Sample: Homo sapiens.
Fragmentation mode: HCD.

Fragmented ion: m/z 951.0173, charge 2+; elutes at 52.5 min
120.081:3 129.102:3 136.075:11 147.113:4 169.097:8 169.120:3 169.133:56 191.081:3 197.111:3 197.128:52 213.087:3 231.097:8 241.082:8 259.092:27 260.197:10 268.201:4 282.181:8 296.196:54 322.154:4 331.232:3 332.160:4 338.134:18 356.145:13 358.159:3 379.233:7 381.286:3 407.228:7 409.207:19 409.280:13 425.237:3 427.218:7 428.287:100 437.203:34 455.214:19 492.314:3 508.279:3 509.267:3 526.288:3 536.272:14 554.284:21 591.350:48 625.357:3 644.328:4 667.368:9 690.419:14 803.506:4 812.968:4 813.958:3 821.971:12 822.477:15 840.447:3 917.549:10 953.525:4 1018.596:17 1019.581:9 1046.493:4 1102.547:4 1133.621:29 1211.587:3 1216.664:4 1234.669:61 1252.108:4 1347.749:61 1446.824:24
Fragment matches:
147.113	y1 +K
260.197	y2 +L
331.232	y3 +A
428.287	y4 +P
591.350	y5 +Y
690.419	y6 +V
803.506	y7 +L
917.549	y8 +N
1018.596	y9 +T
1133.621	y10 +D
1234.669	y11 +T
1347.749	y12 +L
1446.824	y13 +V
821.971	y15 2+ +PV
259.092	b2 +EE
356.145	b3 +P
455.214	b4 +V
554.284	b5 +V
667.368	b6 +L
129.102	y1-H2O
1216.664	y11-H2O
812.968	y15-H2O 2+
241.082	b2-H2O
338.134	b3-H2O
437.203	b4-H2O
536.272	b5-H2O
231.097	a2
427.218	a4
526.288	a5
169.097	internal PA
169.133	internal PV-CO
197.128	internal PV
282.181	internal PAL
296.196	internal PVV
332.160	internal YPA
409.280	internal PVVL
425.237	internal EPVV
625.357	internal PVVLTD
136.075	imm. Y
822.477	y15 2+ isotope
Top hit: EEPVVLTDTNLVYPALK [very high]
Elemental formula: C87H141N19O28
Theoretical neutral mass: 1900.0193 Da
Error: +0.4 ppm
Protein: Hypoxia-inducible factor 1-alpha inhibitor (HIF1AN, Q9NWT6)
Protein positions: 59-75
Protein's organism: Homo sapiens
Measured neutral mass: 1900.020 Da